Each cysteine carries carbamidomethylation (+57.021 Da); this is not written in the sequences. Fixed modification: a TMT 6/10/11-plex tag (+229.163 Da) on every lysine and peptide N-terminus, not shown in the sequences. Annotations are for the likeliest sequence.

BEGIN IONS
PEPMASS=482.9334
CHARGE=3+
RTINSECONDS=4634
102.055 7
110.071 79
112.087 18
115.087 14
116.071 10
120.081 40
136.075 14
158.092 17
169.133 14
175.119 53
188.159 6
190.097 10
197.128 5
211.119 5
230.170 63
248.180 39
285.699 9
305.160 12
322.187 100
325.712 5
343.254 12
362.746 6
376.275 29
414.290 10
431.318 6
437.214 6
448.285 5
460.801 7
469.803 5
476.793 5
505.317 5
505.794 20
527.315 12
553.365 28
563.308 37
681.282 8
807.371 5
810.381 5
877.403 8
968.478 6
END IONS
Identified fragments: 322.187 -> y2 | 230.170 -> cleaved tag | 175.119 -> y1 | 120.081 -> F immonium | 563.308 -> b8^2 | 553.365 -> b3-NH3 | 505.794 -> b7^2 | 112.087 -> R-NH3 immonium | 158.092 -> y1-NH3 | 169.133 -> PV-CO internal | 305.160 -> y2-NH3 | 343.254 -> b1 | 414.290 -> b2 | 285.699 -> b3^2 | 681.282 -> y5 | 877.403 -> y7 | 102.055 -> E immonium | 437.214 -> y3 | 448.285 -> b6^2 | 325.712 -> b4-NH3^2 | 197.128 -> PV internal
Putative peptide: LARPVEDDFR [very high]
Modifications: only the fixed ones; Calculated monoisotopic mass: 1445.7830 Da; Mass error: -3.2 ppm; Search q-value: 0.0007; From protein: Ankyrin repeat and IBR domain-containing protein 1 (Ankib1, Q6ZPS6); Protein positions: 104-113; Order taken from the database: P4-V5

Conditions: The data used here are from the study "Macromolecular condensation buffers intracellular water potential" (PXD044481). Species sampled: Mus musculus. Sample conditions: material: primary lung fibroblasts; tmt channels: control, hypoosmotic, hyperosmotic, low temperature, high temperature (duplicates) mixed in one run. The digestion used trypsin. Recorded with HCD fragmentation (instrument: Q Exactive).